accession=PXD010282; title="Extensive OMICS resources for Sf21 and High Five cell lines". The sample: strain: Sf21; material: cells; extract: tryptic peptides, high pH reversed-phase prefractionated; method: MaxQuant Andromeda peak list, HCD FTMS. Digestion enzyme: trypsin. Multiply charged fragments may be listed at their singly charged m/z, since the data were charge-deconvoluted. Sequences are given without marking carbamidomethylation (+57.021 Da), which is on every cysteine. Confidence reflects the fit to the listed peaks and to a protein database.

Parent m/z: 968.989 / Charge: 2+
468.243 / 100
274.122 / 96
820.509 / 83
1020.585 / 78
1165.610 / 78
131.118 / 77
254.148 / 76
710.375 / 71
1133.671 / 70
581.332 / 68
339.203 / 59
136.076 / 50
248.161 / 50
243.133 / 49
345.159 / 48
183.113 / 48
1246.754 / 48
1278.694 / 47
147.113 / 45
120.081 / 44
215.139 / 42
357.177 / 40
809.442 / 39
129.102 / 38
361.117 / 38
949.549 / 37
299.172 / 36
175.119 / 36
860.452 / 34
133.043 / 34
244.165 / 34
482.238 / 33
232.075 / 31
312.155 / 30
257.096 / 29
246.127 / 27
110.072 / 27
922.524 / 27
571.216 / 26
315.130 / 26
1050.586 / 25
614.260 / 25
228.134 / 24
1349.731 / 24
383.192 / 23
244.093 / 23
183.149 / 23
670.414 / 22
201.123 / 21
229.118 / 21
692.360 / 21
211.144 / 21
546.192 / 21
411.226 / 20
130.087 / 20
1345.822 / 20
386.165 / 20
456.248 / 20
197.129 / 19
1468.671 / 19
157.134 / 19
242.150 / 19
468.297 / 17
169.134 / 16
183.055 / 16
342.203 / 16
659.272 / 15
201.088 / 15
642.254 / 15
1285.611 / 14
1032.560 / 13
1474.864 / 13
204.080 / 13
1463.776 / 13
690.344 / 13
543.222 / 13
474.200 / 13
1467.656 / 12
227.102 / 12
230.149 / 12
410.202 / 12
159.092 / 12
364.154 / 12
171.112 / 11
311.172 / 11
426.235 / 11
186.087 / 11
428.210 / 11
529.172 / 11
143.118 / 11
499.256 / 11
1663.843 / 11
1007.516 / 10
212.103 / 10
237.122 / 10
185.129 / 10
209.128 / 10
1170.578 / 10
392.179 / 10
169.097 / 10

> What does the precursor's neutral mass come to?
1935.963 Da [(m/z − 1.00728) × 2].

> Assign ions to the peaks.
468.243: y4, 274.122: b2, 1165.610: y10, 710.375: y6, 581.332: y5, 136.076: Imm-Y, 248.161: y2, 345.159: b3, 1278.694: y11, 147.113: y1, 357.177: internal IDQ, 809.442: y7, 129.102: y1-H2O, 361.117: internal CAE, 299.172: internal NAI, 133.043: Imm-C(cam), 246.127: a2, 922.524: y8, 571.216: b5-NH3, 315.130: internal AEN, 1050.586: y9, 1349.731: y12, 692.360: y6-H2O, 411.226: y3, 130.087: y1-NH3, 386.165: internal AENA, 456.248: internal DQLV, 342.203: internal LVE, 642.254: b6-NH3, 1463.776: y13, 474.200: b4, 230.149: y2-H2O, 1663.843: y15

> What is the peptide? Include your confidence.
1. LCAENAIDQLVELGYTK - confident, 99%